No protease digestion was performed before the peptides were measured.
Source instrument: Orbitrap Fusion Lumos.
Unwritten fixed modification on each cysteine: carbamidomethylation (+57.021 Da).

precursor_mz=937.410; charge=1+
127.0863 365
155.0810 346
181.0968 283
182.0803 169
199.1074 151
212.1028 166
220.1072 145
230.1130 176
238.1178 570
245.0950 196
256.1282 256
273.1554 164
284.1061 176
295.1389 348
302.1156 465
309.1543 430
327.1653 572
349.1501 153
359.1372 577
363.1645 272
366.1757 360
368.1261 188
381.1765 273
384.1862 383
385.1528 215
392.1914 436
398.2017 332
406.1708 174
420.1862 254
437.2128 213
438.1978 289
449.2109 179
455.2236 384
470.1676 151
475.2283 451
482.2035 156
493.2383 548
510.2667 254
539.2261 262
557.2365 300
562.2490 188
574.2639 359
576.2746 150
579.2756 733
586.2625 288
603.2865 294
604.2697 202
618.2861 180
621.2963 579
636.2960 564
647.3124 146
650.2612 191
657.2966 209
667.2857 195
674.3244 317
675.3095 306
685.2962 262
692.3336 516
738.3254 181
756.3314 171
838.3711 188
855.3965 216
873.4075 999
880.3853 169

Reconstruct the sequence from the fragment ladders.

The precursor appears at m/z 937.410 with charge 1+; its neutral mass is 936.403 Da.

Take water plus a proton (19.018) as the start and read the y series from the C-terminus:
y1 182.0803: +163.0625 = Y
y3 381.1765: +199.0962 = a gap consistent with A + Q
y5 579.2756: +198.0991 = a gap consistent with P + T
y6 636.2960: +57.0204 = G
y8 880.3853: +244.0893 = a gap consistent with D + E, or M(+15.99) + P
Step from the last y ion to MH+: 57.02 = G

The b-ion series, read from the N-terminus, with a start of 1.007 (one proton):
b2 155.0810: +154.0737 = a gap consistent with G + P
b3 302.1156: +147.0346 = M(+15.99)
b4 359.1372: +57.0216 = G
b6 557.2365: +198.0993 = a gap consistent with P + T
b7 685.2962: +128.0597 = Q
b8 756.3314: +71.0352 = A
From the last b ion to the whole peptide (MH+, less water): 163.07 = Y

b 155.0810 plus y 880.3853 differs from the neutral mass plus two protons by 97.05 = P

Result: GPM(ox)G[gap 198.0993]QAY, incomplete where a mass is shown.

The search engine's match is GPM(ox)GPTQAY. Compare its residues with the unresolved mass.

- PT: calculated 198.100, observed 198.0993
Its calculated mass is 936.401 Da, and the precursor gives 936.403.

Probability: 0.99
Assigned peaks:
  127.0863 a2
  155.0810 b2
  182.0803 y1
  238.1178 b3-CH4SO
  256.1282 internal GPT
  295.1389 b4-CH4SO
  302.1156 b3
  309.1543 internal PTQ-H2O
  327.1653 internal PTQ
  359.1372 b4
  363.1645 y3-H2O
  381.1765 y3
  384.1862 internal GPTQ
  392.1914 b5-CH4SO
  398.2017 internal PTQA
  493.2383 b6-CH4SO
  539.2261 b6-H2O
  557.2365 b6
  562.2490 y5-NH3
  579.2756 y5
  618.2861 y6-H2O
  621.2963 b7-CH4SO
  636.2960 y6
  657.2966 a7
  667.2857 b7-H2O
  685.2962 b7
  692.3336 b8-CH4SO
  738.3254 b8-H2O
  756.3314 b8
  873.4075 prec-CH4SO
  880.3853 y8